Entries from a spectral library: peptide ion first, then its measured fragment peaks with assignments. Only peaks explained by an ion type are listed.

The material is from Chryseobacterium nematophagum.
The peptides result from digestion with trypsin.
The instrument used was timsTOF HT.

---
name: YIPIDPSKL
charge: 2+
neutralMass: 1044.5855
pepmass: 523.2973
MZ: [249.156, 300.120, 326.170, 347.229, 428.211, 444.278, 510.252, 559.308, 638.350, 672.393, 769.447, 786.413]
I: [43, 46, 117, 48, 85, 311, 42, 370, 149, 101, 999, 81]
ion: ["a2", "DPS internal", "PID internal", "y3", "DPSK internal", "y4", "PIDPS internal", "y5", "PIDPSK internal", "y6", "y7", "b7"]
How sure: high

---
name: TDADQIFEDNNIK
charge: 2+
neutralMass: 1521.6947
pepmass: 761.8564
MZ: [385.141, 403.146, 488.282, 513.193, 531.205, 603.316, 626.280, 627.268, 644.292, 732.351, 752.847, 879.421, 992.509, 1120.565, 1235.595]
I: [87, 93, 85, 83, 197, 122, 84, 88, 256, 276, 66, 999, 351, 126, 115]
ion: ["b4-H2O", "b4", "y4", "b5-H2O", "b5", "y5", "b6-H2O", "b6-NH3", "b6", "y6", "precursor-H2O++", "y7", "y8", "y9", "y10"]
How sure: high

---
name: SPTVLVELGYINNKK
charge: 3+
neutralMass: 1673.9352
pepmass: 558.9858
MZ: [367.198, 389.250, 418.735, 503.296, 539.800, 579.350, 597.363, 616.378, 645.875, 708.383, 726.400, 745.939, 779.433, 819.429, 836.462, 949.552, 1059.565, 1078.586, 1177.659, 1490.858]
I: [217, 136, 283, 320, 220, 109, 338, 564, 147, 155, 142, 110, 344, 147, 999, 152, 137, 309, 265, 207]
ion: ["b4-H2O", "y3", "y7++", "y4", "y9++", "b6-H2O", "b6", "y5", "y11++", "b7-H2O", "b7", "y13++", "y6", "y7-NH3", "y7", "y8", "b10", "y9", "y10", "y13"]
How sure: high